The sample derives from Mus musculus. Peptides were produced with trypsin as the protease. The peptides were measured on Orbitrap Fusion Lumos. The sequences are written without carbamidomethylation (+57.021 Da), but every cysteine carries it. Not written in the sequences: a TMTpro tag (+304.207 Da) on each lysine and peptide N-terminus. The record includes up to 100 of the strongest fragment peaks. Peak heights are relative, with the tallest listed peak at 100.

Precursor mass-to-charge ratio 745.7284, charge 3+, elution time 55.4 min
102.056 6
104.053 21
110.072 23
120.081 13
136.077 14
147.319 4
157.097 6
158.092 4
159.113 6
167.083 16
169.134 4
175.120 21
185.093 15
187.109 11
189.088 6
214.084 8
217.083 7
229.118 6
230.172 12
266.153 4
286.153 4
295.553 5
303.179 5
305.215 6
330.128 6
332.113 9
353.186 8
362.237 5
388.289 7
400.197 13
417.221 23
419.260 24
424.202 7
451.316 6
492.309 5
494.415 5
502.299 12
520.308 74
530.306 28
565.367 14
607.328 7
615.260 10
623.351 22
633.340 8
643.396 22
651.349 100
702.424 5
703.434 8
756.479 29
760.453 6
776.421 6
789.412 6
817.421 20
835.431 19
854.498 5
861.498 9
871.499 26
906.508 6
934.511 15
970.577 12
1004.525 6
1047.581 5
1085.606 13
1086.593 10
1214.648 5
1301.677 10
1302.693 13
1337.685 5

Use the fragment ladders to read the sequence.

A precursor at m/z 745.7284 with charge 3+ means a neutral mass of 2234.163 Da.

y ladder, read from the C-terminal end, beginning with water plus a proton (19.018):
y1 175.120: +156.102 = R
y2 303.179: +128.059 = Q
y3 417.221: +114.042 = N
y4 530.306: +113.085 = L/I
y5 643.396: +113.090 = L/I
y6 756.479: +113.083 = L/I
y7 871.499: +115.020 = D
y8 970.577: +99.078 = V
y9 1085.606: +115.029 = D
y10 1214.648: +129.042 = E
y11 1301.677: +87.029 = S
Whole peptide (MH+) minus the last y ion: 933.49 = a gap that this step does not resolve

Starting from a proton (1.007), the b series reads from the N-terminus:
b1 419.260: +418.253 = N with the terminal +304.21
b2 520.308: +101.048 = T
b3 651.349: +131.041 = M
b5 835.431: +184.082 = maybe P + S; order not shown
b6 934.511: +99.080 = V

That gives NTM{184.082}VSEDVDLLLNQR; these steps do not settle the rest. L stands for leucine or isoleucine, which have the same mass.

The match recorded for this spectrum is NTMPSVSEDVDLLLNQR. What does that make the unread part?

184.082 = PS (calculated 184.085)
The whole peptide comes to 2234.154 Da, against 2234.163 measured.

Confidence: 0.99
Fragment assignments: 102.056 -> imm. E, 104.053 -> imm. M, 157.097 -> int. PS-CO, 158.092 -> y1-NH3, 159.113 -> int. SV-CO, 167.083 -> int. PS-H2O, 175.120 -> y1, 185.093 -> int. PS, 187.109 -> int. SV, 189.088 -> int. SE-CO, 217.083 -> int. SE, 229.118 -> int. DL, 286.153 -> y2-NH3, 303.179 -> y2, 305.215 -> intact tag, 332.113 -> int. SED, 400.197 -> y3-NH3, 417.221 -> y3, 419.260 -> b1, 492.309 -> a2, 502.299 -> b2-H2O, 520.308 -> b2, 530.306 -> y4, 623.351 -> a3, 633.340 -> b3-H2O, 643.396 -> y5, 651.349 -> b3, 756.479 -> y6, 817.421 -> b5-H2O, 835.431 -> b5, 871.499 -> y7, 906.508 -> a6, 934.511 -> b6, 970.577 -> y8, 1004.525 -> b7-NH3, 1085.606 -> y9, 1214.648 -> y10, 1301.677 -> y11